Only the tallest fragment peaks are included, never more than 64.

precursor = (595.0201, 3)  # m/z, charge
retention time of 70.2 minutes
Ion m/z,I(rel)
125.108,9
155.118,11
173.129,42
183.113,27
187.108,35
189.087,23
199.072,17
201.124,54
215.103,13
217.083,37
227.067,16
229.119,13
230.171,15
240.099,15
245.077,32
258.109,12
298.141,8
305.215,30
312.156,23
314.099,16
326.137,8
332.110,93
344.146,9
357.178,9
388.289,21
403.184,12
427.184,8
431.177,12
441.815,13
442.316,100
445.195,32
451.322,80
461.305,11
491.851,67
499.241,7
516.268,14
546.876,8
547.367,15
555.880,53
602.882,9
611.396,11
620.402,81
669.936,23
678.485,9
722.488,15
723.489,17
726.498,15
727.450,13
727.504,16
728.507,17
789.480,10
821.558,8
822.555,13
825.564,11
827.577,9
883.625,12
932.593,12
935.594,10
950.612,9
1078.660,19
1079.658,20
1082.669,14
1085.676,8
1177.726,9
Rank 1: LSEDVEQVK(tmtpro)K(tmtpro) - 99%
Molecular formula: C66[13C]14H137N15[15N]4O25; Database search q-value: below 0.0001; Protein: Syntaxin-1B (Stx1b, P61264); Species: Mus musculus; Measured neutral mass: 1782.038 Da
Peak annotations: a2 at 173.13, b2-H2O at 183.11, internal DV-CO at 187.11, internal SE-CO at 189.09, internal SE-H2O at 199.07, b2 at 201.12, internal DV at 215.10, internal SE at 217.08, internal ED-H2O at 227.07, internal VE at 229.12, internal EQ-H2O at 240.10, internal ED at 245.08, internal EQ at 258.11, intact tag at 305.22, b3-H2O at 312.16, internal SED-H2O at 314.10, internal EDV-H2O at 326.14, internal SED at 332.11, internal EDV at 344.15, internal VEQ at 357.18, b4-H2O at 427.18, internal SEDV at 431.18, y2^2 at 442.32, b4 at 445.20, y1 at 451.32, y3^2 at 491.85, y4-NH3^2 at 547.37, y4^2 at 555.88, y5-H2O^2 at 611.40, y5^2 at 620.40, y6^2 at 669.94, y7^2 at 727.45, internal EQVK(tmtpro) at 789.48, y2 at 883.63

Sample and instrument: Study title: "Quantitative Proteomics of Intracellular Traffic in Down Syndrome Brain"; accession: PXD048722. The origin of the sample is Mus musculus. Conditions of this sample: strain: Ts65Dn x B6C3F1 offspring; material: cerebral cortex synaptic fraction; extract: Triton-insoluble synaptic fraction. Digestion enzyme: trypsin. Instrument used: Orbitrap Fusion.